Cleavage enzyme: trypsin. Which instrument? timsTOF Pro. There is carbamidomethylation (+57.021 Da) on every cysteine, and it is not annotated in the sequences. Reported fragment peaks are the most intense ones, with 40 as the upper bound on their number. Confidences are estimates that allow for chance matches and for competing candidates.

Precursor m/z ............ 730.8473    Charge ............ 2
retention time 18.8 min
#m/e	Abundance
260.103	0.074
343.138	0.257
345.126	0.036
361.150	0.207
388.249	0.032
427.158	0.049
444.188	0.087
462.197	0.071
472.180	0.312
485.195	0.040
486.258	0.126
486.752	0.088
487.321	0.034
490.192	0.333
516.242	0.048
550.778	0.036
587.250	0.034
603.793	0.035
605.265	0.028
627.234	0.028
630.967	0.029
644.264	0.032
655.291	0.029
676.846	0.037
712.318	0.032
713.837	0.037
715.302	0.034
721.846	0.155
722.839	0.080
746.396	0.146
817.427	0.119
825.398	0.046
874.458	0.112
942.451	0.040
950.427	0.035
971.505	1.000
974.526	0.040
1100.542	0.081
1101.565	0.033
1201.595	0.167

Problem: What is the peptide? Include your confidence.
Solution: CVTEPGAGSDVAGIK
Match confidence: high

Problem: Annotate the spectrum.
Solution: 388.249 y4, 487.321 y5, 746.396 y8, 817.427 y9, 874.458 y10, 971.505 y11, 486.258 y11++, 1100.542 y12, 550.778 y12++, 1201.595 y13, 260.103 b2, 361.150 b3, 490.192 b4, 587.250 b5, 644.264 b6, 715.302 b7, 343.138 b3-H2O, 472.180 b4-H2O, 462.197 a4, 721.846 precursor-H2O++, 485.195 internal PGAGSD

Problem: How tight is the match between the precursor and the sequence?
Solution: Theoretical m/z 730.8561; mass error -12.1 ppm.

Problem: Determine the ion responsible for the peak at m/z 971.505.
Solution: What appears at m/z 971.505 is y11, namely the last 11 residues (PGAGSDVAGIK), charge 1+.